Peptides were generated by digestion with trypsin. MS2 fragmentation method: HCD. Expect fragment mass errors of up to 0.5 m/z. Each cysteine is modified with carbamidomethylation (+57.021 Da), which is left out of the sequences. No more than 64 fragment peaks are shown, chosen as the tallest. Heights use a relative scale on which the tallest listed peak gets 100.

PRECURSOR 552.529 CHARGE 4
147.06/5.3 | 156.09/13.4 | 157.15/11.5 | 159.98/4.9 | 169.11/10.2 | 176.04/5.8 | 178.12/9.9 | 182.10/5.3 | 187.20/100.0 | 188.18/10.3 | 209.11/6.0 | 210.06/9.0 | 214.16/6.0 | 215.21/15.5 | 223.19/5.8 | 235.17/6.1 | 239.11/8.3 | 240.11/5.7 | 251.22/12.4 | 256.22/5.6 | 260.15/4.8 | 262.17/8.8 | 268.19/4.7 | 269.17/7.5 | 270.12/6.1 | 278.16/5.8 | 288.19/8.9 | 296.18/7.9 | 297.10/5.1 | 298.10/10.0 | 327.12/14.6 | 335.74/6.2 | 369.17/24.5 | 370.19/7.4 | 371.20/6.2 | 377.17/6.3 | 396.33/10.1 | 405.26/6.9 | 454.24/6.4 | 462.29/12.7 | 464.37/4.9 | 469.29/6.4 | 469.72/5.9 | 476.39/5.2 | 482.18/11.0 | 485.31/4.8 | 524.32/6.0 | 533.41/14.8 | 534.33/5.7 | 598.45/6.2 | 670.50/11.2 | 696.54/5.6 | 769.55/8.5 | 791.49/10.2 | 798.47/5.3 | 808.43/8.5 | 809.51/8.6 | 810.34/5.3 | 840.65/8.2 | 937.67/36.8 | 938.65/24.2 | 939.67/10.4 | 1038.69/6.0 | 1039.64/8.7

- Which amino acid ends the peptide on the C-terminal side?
  Lysine (K).

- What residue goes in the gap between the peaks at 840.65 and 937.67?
  Subtraction gives 97.02, which matches the residue mass of proline (P) (97.05).

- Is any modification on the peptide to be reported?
  No, there is none to report.

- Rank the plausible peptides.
  TLACHLPNDFTPAVHASLDK, probability 99%

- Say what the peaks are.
  y1 = 147.06, y2 = 262.17, y4 = 462.29, y5 = 533.41, y6 = 670.50, y6(2+) = 335.74, y8 = 840.65, y9 = 937.67, y9(2+) = 469.29, y10 = 1038.69, y11(3+) = 396.33, b2 = 215.21, b6 = 696.54, b3-H2O = 268.19, a2 = 187.20, y7 or b14(2+) = 769.55, y5 M+1 = 534.33, y9 M+1 = 938.65

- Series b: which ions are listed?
  b2 and b6.

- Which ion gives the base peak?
  The peak at m/z 187.20 comes from a2, that is, the first 2 residues (TL), charge 1+, minus CO.

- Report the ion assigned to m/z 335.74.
  Ion: y6(2+). m/z: 335.74. Corresponds to the last 6 residues (HASLDK), charge 2+.

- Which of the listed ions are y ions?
  y1, y2, y4, y5, y6, y8, y9, y10 and y11.